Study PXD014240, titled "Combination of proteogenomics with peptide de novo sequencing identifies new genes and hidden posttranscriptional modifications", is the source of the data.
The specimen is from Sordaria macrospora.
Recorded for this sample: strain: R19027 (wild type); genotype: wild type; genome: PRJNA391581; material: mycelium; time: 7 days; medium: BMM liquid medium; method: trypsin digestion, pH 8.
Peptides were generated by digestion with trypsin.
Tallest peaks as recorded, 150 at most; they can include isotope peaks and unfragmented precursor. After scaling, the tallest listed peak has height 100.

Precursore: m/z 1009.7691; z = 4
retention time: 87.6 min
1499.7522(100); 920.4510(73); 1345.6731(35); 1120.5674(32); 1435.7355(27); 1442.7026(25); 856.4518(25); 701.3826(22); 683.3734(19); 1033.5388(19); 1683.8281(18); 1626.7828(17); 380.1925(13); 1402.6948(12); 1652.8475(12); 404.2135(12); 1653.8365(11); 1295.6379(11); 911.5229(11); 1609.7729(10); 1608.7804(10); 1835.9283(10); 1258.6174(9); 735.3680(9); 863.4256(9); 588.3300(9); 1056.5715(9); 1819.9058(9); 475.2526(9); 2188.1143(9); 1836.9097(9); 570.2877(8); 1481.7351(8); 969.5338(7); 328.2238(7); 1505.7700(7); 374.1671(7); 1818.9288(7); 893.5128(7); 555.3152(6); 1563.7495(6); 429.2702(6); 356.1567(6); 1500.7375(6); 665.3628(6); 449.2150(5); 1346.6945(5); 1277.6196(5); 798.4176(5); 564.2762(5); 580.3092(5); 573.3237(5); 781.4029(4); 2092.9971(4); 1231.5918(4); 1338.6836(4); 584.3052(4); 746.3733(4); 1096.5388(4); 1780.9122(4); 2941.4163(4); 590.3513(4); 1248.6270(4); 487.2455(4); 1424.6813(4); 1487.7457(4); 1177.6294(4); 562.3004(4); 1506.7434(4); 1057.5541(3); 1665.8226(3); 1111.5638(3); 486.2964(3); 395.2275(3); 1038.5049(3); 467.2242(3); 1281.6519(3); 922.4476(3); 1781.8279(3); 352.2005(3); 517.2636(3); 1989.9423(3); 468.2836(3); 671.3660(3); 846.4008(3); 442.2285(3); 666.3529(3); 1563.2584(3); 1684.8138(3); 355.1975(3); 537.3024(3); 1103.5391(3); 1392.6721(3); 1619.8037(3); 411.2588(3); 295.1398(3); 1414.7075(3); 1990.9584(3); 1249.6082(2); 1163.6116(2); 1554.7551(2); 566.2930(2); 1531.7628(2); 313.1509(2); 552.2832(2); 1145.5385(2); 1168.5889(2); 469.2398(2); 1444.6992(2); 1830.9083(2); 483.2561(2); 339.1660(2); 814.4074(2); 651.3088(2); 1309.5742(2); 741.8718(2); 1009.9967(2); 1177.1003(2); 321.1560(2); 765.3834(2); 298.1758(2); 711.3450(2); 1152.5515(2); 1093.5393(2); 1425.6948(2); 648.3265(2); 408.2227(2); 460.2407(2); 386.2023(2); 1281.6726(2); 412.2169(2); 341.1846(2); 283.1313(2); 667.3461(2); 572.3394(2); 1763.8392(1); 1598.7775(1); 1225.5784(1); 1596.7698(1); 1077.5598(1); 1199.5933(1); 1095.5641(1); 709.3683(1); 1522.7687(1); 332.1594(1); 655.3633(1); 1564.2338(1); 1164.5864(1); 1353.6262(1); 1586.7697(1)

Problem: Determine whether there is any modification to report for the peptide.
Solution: Yes, as follows: oxidation on M34.

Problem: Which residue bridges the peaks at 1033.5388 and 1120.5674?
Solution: Delta = 87.0286; match: serine (S) (residue mass 87.0320).

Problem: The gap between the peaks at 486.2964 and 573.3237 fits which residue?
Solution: Gap of 87.0273 observed, consistent with residue mass 87.0320 for serine (S).

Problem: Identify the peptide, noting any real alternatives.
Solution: {"TLITGSQPLPSPLNASFSHGSIFPSPGPQSLGQM[Oxidation]LAEGAK": "99%"}

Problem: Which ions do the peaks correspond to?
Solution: 404.2135 [y4], 475.2526 [y5], 588.3300 [y6], 735.3680 [y7], 863.4256 [y8], 920.4510 [y9], 1033.5388 [y10], 517.2636 [y10++], 1120.5674 [y11], 1248.6270 [y12], 1345.6731 [y13], 1402.6948 [y14], 1499.7522 [y15], 1586.7697 [y16], 1683.8281 [y17], 1830.9083 [y18], 2941.4163 [y29], 1563.2584 [y31++], 1619.8037 [y32++], 328.2238 [b3], 429.2702 [b4], 486.2964 [b5], 573.3237 [b6], 701.3826 [b7], 911.5229 [b9], 1177.1003 [b23++], 386.2023 [y4-H2O], 846.4008 [y8-NH3], 856.4518 [y9-CH4SO], 969.5338 [y10-CH4SO], 1056.5715 [y11-CH4SO], 1103.5391 [y11-NH3], 552.2832 [y11-NH3++], 1231.5918 [y12-NH3], 1281.6726 [y13-CH4SO], 1481.7351 [y15-H2O], 741.8718 [y15-NH3++], 1665.8226 [y17-H2O], 1554.7551 [y31-NH3++], 411.2588 [b4-H2O], 468.2836 [b5-H2O], 555.3152 [b6-H2O], 683.3734 [b7-H2O], 781.4029 [b8-NH3], 893.5128 [b9-H2O], 1038.5049 [b21-NH3++], 2188.1143 [b22-H2O], 1168.5889 [b23-NH3++], 295.1398 [internal-SQP-H2O], 298.1758 [internal-LPS], 313.1509 [internal-SQP], 332.1594 [internal-FPS], 339.1660 [internal-PSPG], 374.1671 [internal-TGSQ], 380.1925 [internal-PGPQ], 395.2275 [internal-PLPS], 412.2169 [internal-SPLN], 467.2242 [internal-PGPQS], 483.2561 [internal-PLNAS], 564.2762 [internal-PSPGPQ], 580.3092 [internal-PSPLNA], 1563.7495 [y31++ isotope]

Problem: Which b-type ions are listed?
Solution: b3, b4, b5, b6, b7, b9 and b23.

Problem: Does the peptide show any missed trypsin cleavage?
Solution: It has none.

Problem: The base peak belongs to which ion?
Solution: m/z 1499.7522 is y15: the last 15 residues (PGPQSLGQMLAEGAK), charge 1+.

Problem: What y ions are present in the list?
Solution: y4, y5, y6, y7, y8, y9, y10, y11, y12, y13, y14, y15, y16, y17, y18, y29, y31 and y32.